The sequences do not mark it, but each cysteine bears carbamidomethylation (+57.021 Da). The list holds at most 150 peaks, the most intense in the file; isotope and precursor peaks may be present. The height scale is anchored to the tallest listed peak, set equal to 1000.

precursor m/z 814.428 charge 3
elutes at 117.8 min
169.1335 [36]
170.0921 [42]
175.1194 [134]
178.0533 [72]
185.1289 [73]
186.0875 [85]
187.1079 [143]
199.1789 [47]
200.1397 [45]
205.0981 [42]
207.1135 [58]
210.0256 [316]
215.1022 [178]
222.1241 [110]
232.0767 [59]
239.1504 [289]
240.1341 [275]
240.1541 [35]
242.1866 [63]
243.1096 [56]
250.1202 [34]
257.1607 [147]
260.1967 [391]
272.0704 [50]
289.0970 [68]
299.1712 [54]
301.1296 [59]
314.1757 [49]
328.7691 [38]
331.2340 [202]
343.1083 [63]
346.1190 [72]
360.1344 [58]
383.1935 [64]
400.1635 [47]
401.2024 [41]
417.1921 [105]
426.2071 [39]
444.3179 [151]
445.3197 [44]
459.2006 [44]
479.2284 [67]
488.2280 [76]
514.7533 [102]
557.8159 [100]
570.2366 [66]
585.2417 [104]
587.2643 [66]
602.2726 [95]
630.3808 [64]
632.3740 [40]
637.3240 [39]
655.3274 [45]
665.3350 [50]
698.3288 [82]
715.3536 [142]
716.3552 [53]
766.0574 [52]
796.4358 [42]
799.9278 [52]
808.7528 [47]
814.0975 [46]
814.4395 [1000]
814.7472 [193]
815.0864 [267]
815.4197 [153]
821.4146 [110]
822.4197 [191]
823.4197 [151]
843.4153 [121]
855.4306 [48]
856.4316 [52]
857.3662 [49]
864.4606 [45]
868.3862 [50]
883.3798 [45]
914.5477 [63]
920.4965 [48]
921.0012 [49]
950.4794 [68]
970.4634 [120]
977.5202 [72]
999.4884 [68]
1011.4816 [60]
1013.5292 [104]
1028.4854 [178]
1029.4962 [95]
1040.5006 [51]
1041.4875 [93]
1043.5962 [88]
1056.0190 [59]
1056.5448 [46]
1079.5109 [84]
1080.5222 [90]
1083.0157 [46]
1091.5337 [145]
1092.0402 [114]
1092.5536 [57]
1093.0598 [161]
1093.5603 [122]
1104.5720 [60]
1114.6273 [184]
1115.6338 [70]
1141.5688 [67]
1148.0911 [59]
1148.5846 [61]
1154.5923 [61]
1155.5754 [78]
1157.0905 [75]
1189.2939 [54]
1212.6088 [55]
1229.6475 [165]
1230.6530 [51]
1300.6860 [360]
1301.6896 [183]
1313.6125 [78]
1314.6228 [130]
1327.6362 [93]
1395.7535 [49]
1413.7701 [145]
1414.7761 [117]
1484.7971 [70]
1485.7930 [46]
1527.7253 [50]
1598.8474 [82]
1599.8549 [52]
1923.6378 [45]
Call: KQCANLQNAIADAEQRGELALK [probable]
Modified residues: only the fixed ones
Chemical formula: C101H173N33O35S
Calculated mass: 2440.2493 Da
Share of listed intensity explained: 57%
Cleavages seen: 19 of 21
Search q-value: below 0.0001
Protein match: Keratin, type II cytoskeletal 5 (KRT5, P13647)
Residues: 405-426
Taxon: Homo sapiens
Measured neutral mass: 2440.262 Da
Order not shown by the fragments: Q15-R16, G17-E18
Explained peaks:
260.1967,y(2)
331.2340,y(3)
444.3179,y(4)
630.3808,y(6)
914.5477,y(8)
1043.5962,y(9)
1114.6273,y(10)
557.8159,y(10) 2+
1229.6475,y(11)
1300.6860,y(12)
1413.7701,y(13)
1484.7971,y(14)
1598.8474,y(15)
799.9278,y(15) 2+
920.4965,y(17) 2+
977.5202,y(18) 2+
1093.0598,y(20) 2+
1157.0905,y(21) 2+
257.1607,b(2)
417.1921,b(3)
488.2280,b(4)
602.2726,b(5)
715.3536,b(6)
843.4153,b(7)
479.2284,b(8) 2+
1028.4854,b(9)
514.7533,b(9) 2+
1141.5688,b(10)
1212.6088,b(11)
1327.6362,b(12)
1527.7253,b(14)
999.4884,b(18) 2+
1056.0190,b(19) 2+
1091.5337,b(20) 2+
1148.0911,b(21) 2+
242.1866,y(2)-H2O
1395.7535,y(13)-H2O
855.4306,y(16)-NH3 2+
239.1504,b(2)-H2O
240.1341,b(2)-NH3
400.1635,b(3)-NH3
585.2417,b(5)-NH3
698.3288,b(6)-NH3
1011.4816,b(9)-NH3
655.3274,b(12)-H2O 2+
1083.0157,b(20)-NH3 2+
815.4197,a(7)
808.7528,parent-NH3 3+
185.1289,int(AI)
186.0875,int(AN)
232.0767,int(CA)
243.1096,int(QN)
289.0970,int(QC)
299.1712,int(ANL)
346.1190,int(CAN)
360.1344,int(QCA)
459.2006,int(CANL)
240.1541,b(2)-H2O M+1
445.3197,y(4) M+1
716.3552,b(6) M+1
921.0012,y(17) 2+ M+1
1029.4962,b(9) M+1
1092.0402,b(20) 2+ M+1
1093.5603,y(20) 2+ M+1
1115.6338,y(10) M+1
1148.5846,b(21) 2+ M+1
1230.6530,y(11) M+1
1301.6896,y(12) M+1
1414.7761,y(13) M+1
1485.7930,y(14) M+1
1599.8549,y(15) M+1

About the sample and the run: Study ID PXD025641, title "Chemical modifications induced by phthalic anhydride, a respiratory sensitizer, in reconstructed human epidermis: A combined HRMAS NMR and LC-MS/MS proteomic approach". The sample derives from Homo sapiens. The proteins underwent trypsin digestion. Spectrometer: Q Exactive HF.